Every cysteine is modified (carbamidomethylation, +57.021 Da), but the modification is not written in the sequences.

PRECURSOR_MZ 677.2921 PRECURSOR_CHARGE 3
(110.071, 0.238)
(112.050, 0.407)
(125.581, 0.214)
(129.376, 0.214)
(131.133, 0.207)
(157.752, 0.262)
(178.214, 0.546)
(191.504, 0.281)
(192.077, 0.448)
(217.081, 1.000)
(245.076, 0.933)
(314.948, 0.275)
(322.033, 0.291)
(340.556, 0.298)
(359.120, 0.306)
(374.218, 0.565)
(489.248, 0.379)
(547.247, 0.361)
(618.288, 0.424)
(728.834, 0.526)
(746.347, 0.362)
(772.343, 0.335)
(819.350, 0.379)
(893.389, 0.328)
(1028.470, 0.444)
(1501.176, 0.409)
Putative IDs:
#1 DENQSINHQM[Oxidation]AQEDAQR: near certain, 99%
Modifications: oxidation on M10 | Elemental formula: C78H124N28O34S | Share of listed intensity explained: 56% | Precursor neutral mass: 2028.854 Da | Order not fixed by the main ion series: D1-E2, I6-A11, A15-R17
Peak identities:
immonium H 110.07
a2 217.08
b2 245.08
b3 359.12
y3 374.22
y4 489.25
y5 618.29
y12²⁺ 728.83
y6 746.35
y13²⁺ 772.34
y15²⁺ 893.39
y9-CH4SO 1028.47

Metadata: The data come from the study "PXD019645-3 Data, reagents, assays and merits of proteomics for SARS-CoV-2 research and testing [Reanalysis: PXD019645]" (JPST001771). The sample: material: cells. The proteins had been digested by trypsin. The mass spectrometer used for acquisition was Orbitrap Fusion Lumos.